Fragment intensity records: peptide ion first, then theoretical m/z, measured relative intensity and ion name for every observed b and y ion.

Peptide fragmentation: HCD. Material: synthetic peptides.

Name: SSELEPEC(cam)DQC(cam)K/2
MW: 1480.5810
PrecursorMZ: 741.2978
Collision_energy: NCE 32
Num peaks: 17
147.113 15 y1+
175.071 84 b2+
304.114 312 b3+
307.143 62 y2+
417.198 149 b4+
435.202 62 y3+
468.681 122 y7++
533.202 7 y8++
546.241 32 b5+
550.229 60 y4+
710.260 135 y5+
839.302 51 y6+
936.355 999 y7+
1047.394 104 b9+
1065.398 118 y8+
1178.482 51 y9+
1307.524 6 y10+

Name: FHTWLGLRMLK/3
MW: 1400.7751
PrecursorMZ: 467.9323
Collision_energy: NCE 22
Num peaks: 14
147.113 139 y1+
260.197 17 y2+
285.135 428 b2+
359.226 31 y6++
386.182 40 b3+
506.280 44 b8++
508.807 126 y8++
559.331 999 y9++
571.800 138 b9++
627.861 179 y10++
628.342 253 b10++
717.444 64 y6+
742.367 32 b6+
830.528 47 y7+

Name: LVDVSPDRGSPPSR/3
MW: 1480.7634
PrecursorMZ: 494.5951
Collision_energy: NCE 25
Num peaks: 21
175.119 2 y1+
213.160 94 b2+
228.632 1 y4++
328.187 36 b3+
359.204 1 y3+
378.709 12 y7++
427.255 4 b4+
436.223 1 y8++
456.257 4 y4+
484.749 37 y9++
513.764 1 b10++
514.287 3 b5+
528.265 110 y10++
543.289 1 y5+
562.291 1 b11++
577.799 112 y11++
600.310 1 y6+
635.313 999 y12++
684.847 119 y13++
756.411 1 y7+
1026.521 1 b10+

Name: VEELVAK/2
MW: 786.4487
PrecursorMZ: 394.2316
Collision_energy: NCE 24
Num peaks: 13
147.113 81 y1+
215.655 2 y4++
218.150 277 y2+
229.118 536 b2+
317.218 154 y3+
344.697 5 y6++
358.161 66 b3+
430.302 159 y4+
471.245 65 b4+
559.345 999 y5+
570.313 7 b5+
641.350 2 b6+
688.388 959 y6+

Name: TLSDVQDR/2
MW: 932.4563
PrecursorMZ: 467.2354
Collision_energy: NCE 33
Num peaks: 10
175.119 174 y1+
215.139 165 b2+
290.146 26 y2+
302.171 15 b3+
417.198 18 b4+
418.204 83 y3+
517.273 235 y4+
632.300 108 y5+
719.332 999 y6+
832.416 21 y7+

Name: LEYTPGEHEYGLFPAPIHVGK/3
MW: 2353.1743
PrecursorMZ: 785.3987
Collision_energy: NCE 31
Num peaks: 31
147.113 168 y1+
204.134 92 y2+
243.134 838 b2+
303.203 127 y3+
325.703 122 y6++
406.197 111 b3+
409.748 276 y8++
440.262 307 y4+
483.282 83 y9++
507.245 89 b4+
553.346 27 y5+
638.778 30 b11++
650.398 688 y6+
721.436 150 y7+
782.917 64 y14++
818.488 999 y8+
847.438 33 y15++
875.949 25 y16++
924.476 541 y17++
927.421 38 b8+
965.557 219 y9+
974.999 156 y18++
1026.497 35 b18++
1056.531 175 y19++
1121.052 70 y20++
1135.662 128 y11+
1276.548 188 b11+
1298.726 101 y12+
1389.632 166 b12+
1427.768 62 y13+
1536.701 74 b13+

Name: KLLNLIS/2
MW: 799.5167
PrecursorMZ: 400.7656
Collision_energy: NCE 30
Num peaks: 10
106.050 213 y1+
219.134 75 y2+
235.160 9 b4++
242.186 17 b2+
291.702 6 b5++
332.218 3 y3+
355.270 60 b3+
469.313 214 b4+
582.397 999 b5+
695.481 86 b6+